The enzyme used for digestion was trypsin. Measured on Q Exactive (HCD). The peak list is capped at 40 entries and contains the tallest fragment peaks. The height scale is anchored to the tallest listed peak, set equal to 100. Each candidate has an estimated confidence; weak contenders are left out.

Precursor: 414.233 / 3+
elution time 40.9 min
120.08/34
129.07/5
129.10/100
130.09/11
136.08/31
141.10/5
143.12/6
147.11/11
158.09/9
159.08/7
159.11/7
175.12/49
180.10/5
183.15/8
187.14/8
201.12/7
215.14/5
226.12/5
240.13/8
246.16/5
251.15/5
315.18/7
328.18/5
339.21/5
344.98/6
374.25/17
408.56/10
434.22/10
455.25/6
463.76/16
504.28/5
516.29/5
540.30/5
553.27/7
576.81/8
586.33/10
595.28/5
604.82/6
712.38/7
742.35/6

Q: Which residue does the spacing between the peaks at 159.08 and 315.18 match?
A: The gap is 156.10, which matches arginine (R), residue mass 156.10.

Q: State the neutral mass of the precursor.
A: 1239.677 Da, calculated as (m/z − 1.00728) × 3.

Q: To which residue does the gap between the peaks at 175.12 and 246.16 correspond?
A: Observed difference: 71.04. Matching residue: alanine (A). Residue mass: 71.04.

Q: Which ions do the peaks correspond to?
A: y_1 at 175.12; y_2 at 246.16; y_3 at 374.25; y_5 at 586.33; y_8++ at 463.76; b_2 at 159.08; b_3 at 315.18; b_3++ at 158.09; b_6++ at 328.18; b_8++ at 434.22; y_8-NH3++ at 455.25; y_10-NH3++ at 576.81; parent-NH3+++ at 408.56; internal-PSRPD at 553.27

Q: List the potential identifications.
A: ASRPSRPDKAR
ID confidence: 99%
Next best: none close

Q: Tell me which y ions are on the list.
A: y1, y2, y3, y5 and y8.

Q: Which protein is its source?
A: Ribosomal protein L15 (AA0117_g9174, A0A4V1WQV7, Alternaria alternata), residues 39 to 49 (other genes whose proteins hold it: 4).